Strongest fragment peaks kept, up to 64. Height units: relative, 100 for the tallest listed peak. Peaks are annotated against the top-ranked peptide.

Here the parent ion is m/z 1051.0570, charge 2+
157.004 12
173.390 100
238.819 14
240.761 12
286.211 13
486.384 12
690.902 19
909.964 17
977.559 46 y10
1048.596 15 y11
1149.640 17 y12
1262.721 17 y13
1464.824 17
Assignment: FVSDFGSVLTAPAVAVGQAHK
Match probability: 0.60
Also possible: something unlisted (0.40)
Measured neutral mass: 2100.099 Da

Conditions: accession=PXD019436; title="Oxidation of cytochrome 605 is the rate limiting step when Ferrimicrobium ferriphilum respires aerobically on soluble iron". The sample was prepared from Ferrimicrobium acidiphilum DSM 19497. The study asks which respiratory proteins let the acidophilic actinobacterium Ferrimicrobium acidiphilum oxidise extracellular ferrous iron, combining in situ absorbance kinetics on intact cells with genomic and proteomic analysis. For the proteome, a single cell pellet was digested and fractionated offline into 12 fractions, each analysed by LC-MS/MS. Enzyme: trypsin. Instrument = Orbitrap Fusion; fragmentation = HCD.